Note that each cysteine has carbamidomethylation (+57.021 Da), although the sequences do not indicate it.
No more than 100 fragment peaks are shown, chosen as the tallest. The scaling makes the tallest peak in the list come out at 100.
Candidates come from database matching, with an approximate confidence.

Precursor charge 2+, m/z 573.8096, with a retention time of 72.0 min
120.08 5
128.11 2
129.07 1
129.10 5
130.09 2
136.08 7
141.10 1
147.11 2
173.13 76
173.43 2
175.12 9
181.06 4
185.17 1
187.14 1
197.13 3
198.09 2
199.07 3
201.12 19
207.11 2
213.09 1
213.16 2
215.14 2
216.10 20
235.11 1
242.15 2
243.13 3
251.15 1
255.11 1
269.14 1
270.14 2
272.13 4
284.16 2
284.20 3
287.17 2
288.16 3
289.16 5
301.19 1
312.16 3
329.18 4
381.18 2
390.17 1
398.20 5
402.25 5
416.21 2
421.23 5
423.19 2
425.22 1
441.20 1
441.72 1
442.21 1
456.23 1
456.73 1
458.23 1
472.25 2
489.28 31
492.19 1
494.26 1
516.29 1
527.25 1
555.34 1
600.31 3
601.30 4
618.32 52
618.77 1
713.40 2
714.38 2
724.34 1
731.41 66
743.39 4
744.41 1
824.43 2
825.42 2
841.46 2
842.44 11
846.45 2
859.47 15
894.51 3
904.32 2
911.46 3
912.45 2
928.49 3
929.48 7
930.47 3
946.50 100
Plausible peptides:
1) SISQLESLNR, probability 99%
PTMs: none; Elemental formula: C47H83N15O18; Theoretical neutral mass: 1145.6041 Da; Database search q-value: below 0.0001; Protein: Rho-associated protein kinase 1 (ROCK1, Q13464); Precursor neutral mass: 1145.605 Da; Order not fixed by the main ion series: S1-I2
Fragment ions: 173.13 = a(2), 175.12 = y(1), 198.09 = int(SQ-H2O), 201.12 = b(2), 215.14 = int(LE-CO), 216.10 = int(SQ), 242.15 = int(QL), 243.13 = int(LE), 270.14 = b(3)-H2O, 272.13 = y(2)-NH3, 288.16 = b(3), 289.16 = y(2), 329.18 = int(ISQ), 398.20 = b(4)-H2O, 402.25 = y(3), 416.21 = b(4), 421.23 = y(7)-H2O^2, 472.25 = y(4)-NH3, 489.28 = y(4), 600.31 = y(5)-H2O, 618.32 = y(5), 713.40 = y(6)-H2O, 714.38 = y(6)-NH3, 731.41 = y(6), 841.46 = y(7)-H2O, 842.44 = y(7)-NH3, 859.47 = y(7), 928.49 = y(8)-H2O, 946.50 = y(8)

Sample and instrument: Source species: Homo sapiens. The sample: strain: HEK293T; material: cells; genotype: 3x-FLAG-viperin overexpression; treatment: anti-FLAG pull-down; extract: anti-FLAG immunoprecipitation. The digestion used trypsin. The instrument was Orbitrap Fusion, and the fragmentation method was HCD.